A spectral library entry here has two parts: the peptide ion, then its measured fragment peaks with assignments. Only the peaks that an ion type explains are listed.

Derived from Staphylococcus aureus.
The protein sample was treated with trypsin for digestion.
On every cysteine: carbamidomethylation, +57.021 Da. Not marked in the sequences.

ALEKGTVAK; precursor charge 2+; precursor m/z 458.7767
72.082 (20) [immonium V]
84.081 (42) [immonium K-NH3]
86.097 (59) [immonium L/I]
129.103 (99) [y1-H2O]
130.087 (29) [y1-NH3]
147.113 (49) [y1]
157.134 (100) [a2]
185.129 (48) [b2]
218.150 (29) [y2]
240.134 (25) [internal EK-H2O]
258.146 (9) [internal EK]
296.164 (9) [b3-H2O]
329.181 (10) [internal GTVA]
357.711 (12) [y7-H2O^2+]
423.257 (28) [y8^2+]
475.289 (29) [y5]
603.382 (18) [y6]
732.424 (25) [y7]
Estimated probability: 99%

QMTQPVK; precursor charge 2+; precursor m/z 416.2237
70.066 (48) [immonium P]
72.081 (10) [immonium V]
74.061 (26) [immonium T]
84.045 (23) [immonium Q-NH3]
84.081 (45) [immonium K-NH3]
101.072 (24) [a1]
104.053 (5) [immonium M]
129.103 (100) [y1-H2O]
130.087 (34) [y1-NH3]
147.113 (79) [y1]
169.134 (23) [internal PV-CO]
197.128 (12) [internal PV]
212.104 (8) [internal TQ-H2O]
230.114 (22) [internal TQ]
232.112 (5) [a2]
242.097 (8) [b2-H2O]
243.080 (7) [b2-NH3]
246.181 (9) [y2]
286.674 (3) [y5^2+]
343.143 (14) [b3-H2O]
343.234 (79) [y3]
344.126 (13) [b3-NH3]
361.155 (4) [b3]
407.217 (58) [prec-H2O^2+]
453.283 (5) [y4-H2O]
454.268 (8) [y4-NH3]
471.203 (33) [b4-H2O]
568.258 (3) [b5-H2O]
572.344 (21) [y5]
667.327 (4) [b6-H2O]
Estimated probability: 99%

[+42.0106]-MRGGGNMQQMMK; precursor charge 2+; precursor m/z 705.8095
101.071 (34) [immonium Q]
104.053 (100) [immonium M]
129.102 (83) [y1-H2O]
130.086 (45) [y1-NH3]
146.064 (13) [a1]
147.113 (84) [y1]
174.059 (10) [b1]
257.124 (14) [internal QQ]
260.107 (15) [internal MQ]
260.143 (12) [y2-H2O]
278.154 (69) [y2]
330.159 (23) [b2]
365.146 (8) [b7-NH3^2+]
373.656 (25) [b7^2+]
409.193 (46) [y3]
428.679 (7) [b8-H2O^2+]
429.174 (12) [b8-NH3^2+]
437.685 (30) [b8^2+]
492.711 (8) [b9-H2O^2+]
493.205 (12) [b9-NH3^2+]
501.716 (47) [b9^2+]
519.242 (11) [y4-H2O]
520.226 (10) [y4-NH3]
537.251 (11) [y4]
567.237 (11) [b10^2+]
615.267 (68) [b6]
718.309 (21) [a7]
746.307 (58) [b7]
874.365 (77) [b8]
974.424 (32) [a9]
1002.425 (83) [b9]
1081.456 (9) [y10]
1105.475 (45) [a10]
1133.462 (61) [b10]
1220.531 (10) [y11-NH3]
1264.506 (24) [b11]
Estimated probability: 99%

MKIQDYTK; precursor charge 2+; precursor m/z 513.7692
74.061 (2) [immonium T]
84.081 (20) [immonium K-NH3]
86.097 (10) [immonium L/I]
101.108 (1) [immonium K]
104.053 (25) [immonium M]
129.103 (100) [y1-H2O]
130.087 (7) [y1-NH3]
136.076 (4) [immonium Y]
147.113 (14) [y1]
230.150 (1) [y2-H2O]
242.151 (3) [internal IQ]
243.117 (3) [b2-NH3]
244.093 (2) [internal QD]
248.160 (7) [y2]
260.143 (14) [b2]
355.216 (2) [b3-H2O]
357.177 (5) [internal IQD]
373.228 (7) [b3]
407.154 (2) [internal QDY]
411.225 (11) [y3]
439.737 (3) [y7-NH3^2+]
448.249 (15) [y7^2+]
485.270 (2) [internal KIQD]
505.257 (2) [prec-NH3^2+]
520.241 (3) [internal IQDY]
526.252 (7) [y4]
616.313 (2) [b5]
636.298 (3) [y5-H2O]
637.285 (5) [y5-NH3]
654.311 (12) [y5]
749.379 (2) [y6-H2O]
767.394 (37) [y6]
895.490 (7) [y7]
Estimated probability: 99%